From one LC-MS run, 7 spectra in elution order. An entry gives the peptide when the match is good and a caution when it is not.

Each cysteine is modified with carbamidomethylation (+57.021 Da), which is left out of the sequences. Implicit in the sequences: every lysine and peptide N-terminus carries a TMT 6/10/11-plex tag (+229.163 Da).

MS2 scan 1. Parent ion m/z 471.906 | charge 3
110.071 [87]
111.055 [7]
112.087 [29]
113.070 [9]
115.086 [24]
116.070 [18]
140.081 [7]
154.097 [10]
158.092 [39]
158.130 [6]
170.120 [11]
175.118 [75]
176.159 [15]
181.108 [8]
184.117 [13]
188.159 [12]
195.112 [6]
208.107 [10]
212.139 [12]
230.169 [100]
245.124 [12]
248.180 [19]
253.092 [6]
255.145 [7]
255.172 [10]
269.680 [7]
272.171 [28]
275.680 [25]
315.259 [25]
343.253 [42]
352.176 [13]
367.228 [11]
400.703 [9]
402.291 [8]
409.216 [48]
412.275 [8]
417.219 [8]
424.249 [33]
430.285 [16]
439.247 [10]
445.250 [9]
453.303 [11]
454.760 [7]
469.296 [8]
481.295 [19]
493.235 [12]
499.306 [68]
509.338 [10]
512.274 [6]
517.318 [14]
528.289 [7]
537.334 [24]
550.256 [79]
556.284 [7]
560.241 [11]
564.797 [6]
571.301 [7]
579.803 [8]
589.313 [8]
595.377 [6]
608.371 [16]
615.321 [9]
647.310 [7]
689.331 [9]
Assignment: unidentified

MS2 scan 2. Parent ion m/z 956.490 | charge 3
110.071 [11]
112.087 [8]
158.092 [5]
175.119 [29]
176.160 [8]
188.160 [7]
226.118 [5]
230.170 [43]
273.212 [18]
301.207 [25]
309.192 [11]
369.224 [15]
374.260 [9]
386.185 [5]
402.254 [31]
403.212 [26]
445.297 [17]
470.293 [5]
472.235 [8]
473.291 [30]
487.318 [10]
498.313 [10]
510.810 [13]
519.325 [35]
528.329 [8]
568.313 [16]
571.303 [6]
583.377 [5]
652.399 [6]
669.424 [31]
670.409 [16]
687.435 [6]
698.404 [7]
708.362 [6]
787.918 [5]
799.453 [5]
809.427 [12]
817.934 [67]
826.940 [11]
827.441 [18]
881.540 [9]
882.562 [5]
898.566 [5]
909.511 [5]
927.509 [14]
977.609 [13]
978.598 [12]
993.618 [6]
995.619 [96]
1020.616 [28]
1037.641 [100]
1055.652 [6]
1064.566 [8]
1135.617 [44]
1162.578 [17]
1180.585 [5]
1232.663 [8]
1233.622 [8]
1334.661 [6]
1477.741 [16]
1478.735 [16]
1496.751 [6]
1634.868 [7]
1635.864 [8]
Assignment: GLQAT[Phospho]QLARSLGYTGARNYAGAYR, 30%; alternatively other, 70%
Fragment ions: Imm-R-NH3 112.087, y1-NH3 158.092, y1 175.119, intact tag 230.170, b3 528.329

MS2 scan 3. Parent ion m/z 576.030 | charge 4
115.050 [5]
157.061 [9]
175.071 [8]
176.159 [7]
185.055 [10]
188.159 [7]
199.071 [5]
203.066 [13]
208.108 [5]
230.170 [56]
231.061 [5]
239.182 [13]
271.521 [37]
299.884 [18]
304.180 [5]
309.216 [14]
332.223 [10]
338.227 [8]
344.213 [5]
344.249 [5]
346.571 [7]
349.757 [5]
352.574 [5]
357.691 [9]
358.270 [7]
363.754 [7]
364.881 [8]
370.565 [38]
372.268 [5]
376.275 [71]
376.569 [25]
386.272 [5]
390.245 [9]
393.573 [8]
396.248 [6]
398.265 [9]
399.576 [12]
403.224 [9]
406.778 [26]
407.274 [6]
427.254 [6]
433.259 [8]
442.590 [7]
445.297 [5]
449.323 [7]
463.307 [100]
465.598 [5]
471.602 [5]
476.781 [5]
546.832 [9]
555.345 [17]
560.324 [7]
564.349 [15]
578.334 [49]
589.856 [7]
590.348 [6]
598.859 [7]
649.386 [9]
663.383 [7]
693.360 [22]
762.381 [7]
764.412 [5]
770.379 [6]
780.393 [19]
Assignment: RKS[Phospho]LSDS[Phospho]ESDDSK, 70%; alternatively RKS[Phospho]LSDSES[Phospho]DDSK, 10%; alternatively RKSLS[Phospho]DS[Phospho]ESDDSK, 10%; alternatively RKS[Phospho]LS[Phospho]DSESDDSK, 5%
The doubt is over which residue is modified.
Fragment ions, taking the likeliest candidate: SD-CO internal 175.071, SD-H2O internal 185.055, SD internal 203.066, intact tag 230.170, DD internal 231.061, b3 3+ 304.180, b2-NH3 2+ 363.754, b2 2+ 372.268, y1 376.275, b1 386.272, b3-H3PO4 2+ 406.778, y2-H2O 445.297, y2 463.307, y3-H2O 560.324, b6-H3PO4 2+ 564.349, y3 578.334, y4 693.360, y5-H2O 762.381, y5 780.393

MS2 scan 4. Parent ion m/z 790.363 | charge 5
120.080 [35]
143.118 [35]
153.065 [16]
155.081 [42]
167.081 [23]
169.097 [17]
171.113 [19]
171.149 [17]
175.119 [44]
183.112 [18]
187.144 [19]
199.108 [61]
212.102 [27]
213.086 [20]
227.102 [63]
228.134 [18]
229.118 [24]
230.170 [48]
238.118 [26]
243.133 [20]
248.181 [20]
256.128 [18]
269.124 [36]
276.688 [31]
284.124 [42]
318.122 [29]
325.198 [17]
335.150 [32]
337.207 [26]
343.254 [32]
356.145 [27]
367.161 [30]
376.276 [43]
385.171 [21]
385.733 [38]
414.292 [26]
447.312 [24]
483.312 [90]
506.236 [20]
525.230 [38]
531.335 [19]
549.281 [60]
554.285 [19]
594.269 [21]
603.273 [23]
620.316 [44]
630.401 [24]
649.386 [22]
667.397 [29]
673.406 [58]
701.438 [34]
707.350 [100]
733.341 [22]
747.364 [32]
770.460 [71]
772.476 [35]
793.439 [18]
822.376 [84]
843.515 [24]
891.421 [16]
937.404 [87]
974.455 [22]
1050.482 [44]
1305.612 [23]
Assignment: LAS[Phospho]PSGS[Phospho]TSSGLEVVAPEGTSAPGGGPGTLDDSATICR, 40%; alternatively LAS[Phospho]PSGSTSS[Phospho]GLEVVAPEGTSAPGGGPGTLDDSATICR, 15%; alternatively LAS[Phospho]PS[Phospho]GSTSSGLEVVAPEGTSAPGGGPGTLDDSATICR, 10%; alternatively LAS[Phospho]PSGSTS[Phospho]SGLEVVAPEGTSAPGGGPGTLDDSATICR, 10%; alternatively other, 25%
The doubt is over which residue is modified.
Fragment ions, taking the likeliest candidate: y1 175.119, PGG internal 212.102, intact tag 230.170, SAP-H2O internal 238.118, SAP internal 256.128, PGGG internal 269.124, PEG internal 284.124, y2-NH3 318.122, y2 335.150, b1 343.254, PEGT internal 385.171, b2 414.292, b3-H3PO4 483.312, y4 549.281, y5 620.316, b5-H3PO4 667.397, y6 707.350, b5-H2O 747.364, y7 822.376, b7-H3PO4 891.421, y8 937.404, y9 1050.482, y12 1305.612

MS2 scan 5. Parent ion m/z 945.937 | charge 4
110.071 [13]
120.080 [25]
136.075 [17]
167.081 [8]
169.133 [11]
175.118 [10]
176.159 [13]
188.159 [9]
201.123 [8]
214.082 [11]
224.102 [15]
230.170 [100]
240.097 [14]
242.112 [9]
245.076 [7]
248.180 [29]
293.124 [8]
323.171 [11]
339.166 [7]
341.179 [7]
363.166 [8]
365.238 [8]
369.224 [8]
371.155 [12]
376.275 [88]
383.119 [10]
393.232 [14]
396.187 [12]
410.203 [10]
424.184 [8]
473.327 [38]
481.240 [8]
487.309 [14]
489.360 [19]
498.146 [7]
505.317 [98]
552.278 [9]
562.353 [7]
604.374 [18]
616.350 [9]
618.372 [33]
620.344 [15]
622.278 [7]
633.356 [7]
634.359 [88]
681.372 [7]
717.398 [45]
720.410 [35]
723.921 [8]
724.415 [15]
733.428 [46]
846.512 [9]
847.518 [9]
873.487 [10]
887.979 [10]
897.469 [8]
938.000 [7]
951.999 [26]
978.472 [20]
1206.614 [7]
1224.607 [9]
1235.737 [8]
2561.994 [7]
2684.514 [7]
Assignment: unassigned

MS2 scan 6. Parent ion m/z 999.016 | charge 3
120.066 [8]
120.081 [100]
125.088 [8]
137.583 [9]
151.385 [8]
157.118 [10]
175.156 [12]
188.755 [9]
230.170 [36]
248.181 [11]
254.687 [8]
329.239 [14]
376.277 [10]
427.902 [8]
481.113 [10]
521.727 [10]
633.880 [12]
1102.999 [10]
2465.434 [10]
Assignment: unidentified

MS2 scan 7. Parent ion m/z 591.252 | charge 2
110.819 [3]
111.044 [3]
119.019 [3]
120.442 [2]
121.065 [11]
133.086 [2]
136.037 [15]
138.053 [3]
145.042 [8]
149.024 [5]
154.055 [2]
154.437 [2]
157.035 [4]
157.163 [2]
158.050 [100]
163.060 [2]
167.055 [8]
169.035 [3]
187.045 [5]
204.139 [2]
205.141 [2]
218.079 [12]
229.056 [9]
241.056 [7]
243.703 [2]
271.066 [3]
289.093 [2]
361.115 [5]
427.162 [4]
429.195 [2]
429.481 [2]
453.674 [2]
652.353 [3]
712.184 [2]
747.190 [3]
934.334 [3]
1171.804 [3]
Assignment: no peptide assigned

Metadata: This sample is of Homo sapiens origin. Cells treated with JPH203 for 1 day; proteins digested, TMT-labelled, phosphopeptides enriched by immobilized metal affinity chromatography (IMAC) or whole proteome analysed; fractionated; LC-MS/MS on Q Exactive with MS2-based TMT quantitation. Conditions of this sample: strain: KKU-100; material: biliary tract cancer cells; extract: IMAC phosphopeptide enrichment. The enzyme used for digestion was trypsin. Run on Q Exactive.